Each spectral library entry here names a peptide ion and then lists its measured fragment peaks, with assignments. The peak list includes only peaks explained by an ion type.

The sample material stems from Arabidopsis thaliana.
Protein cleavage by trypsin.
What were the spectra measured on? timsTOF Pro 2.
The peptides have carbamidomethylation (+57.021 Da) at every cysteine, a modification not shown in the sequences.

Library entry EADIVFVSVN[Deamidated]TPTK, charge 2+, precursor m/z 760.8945
298.109 6 b3-H2O
316.116 16 b3
345.213 14 y3
429.205 20 b4
446.261 43 y4
500.272 12 a5
510.260 10 b5-H2O
528.268 7 b5
561.289 40 y5
647.336 5 a6
660.353 26 y6
675.336 36 b6
696.361 20 y13(2+)
747.386 62 y7
774.405 12 b7
846.450 66 y8
993.526 100 y9
1075.576 7 y10-NH3
1092.590 24 y10
Probability correct: 99%

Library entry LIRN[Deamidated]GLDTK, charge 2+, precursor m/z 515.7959
355.284 1 a3
363.186 2 y3
498.306 3 b4
533.293 5 y5
648.321 3 y6
783.433 26 b7
866.476 4 b8-H2O
884.487 7 b8
1030.590 100 precursor
Probability correct: 99%

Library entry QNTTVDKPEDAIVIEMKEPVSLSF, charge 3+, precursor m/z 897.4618
649.351 39 y6
659.297 12 b6
754.385 16 b14-NH3(2+)
883.930 13 b16-H2O(2+)
1312.634 37 b12
1411.710 41 b13
1524.806 31 b14
1653.843 27 b15
1784.880 15 b16
1912.968 16 b17
2042.014 39 b18
2238.122 51 b20
2307.151 68 b21-H2O
2325.166 42 b21
2420.229 29 b22-H2O
2438.249 100 b22
2525.292 57 b23
Probability correct: 99%

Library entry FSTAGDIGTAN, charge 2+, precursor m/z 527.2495
343.162 29 GDIG internal
362.170 39 y4
518.246 77 precursor-H2O(2+)
579.240 93 b6
674.306 34 b7-H2O
692.321 26 b7
700.317 61 y8-H2O
731.332 59 b8-H2O
749.348 53 b8
819.387 50 y9
832.383 70 b9-H2O
850.391 78 b9
903.420 100 b10-H2O
921.433 69 b10
Probability correct: 99%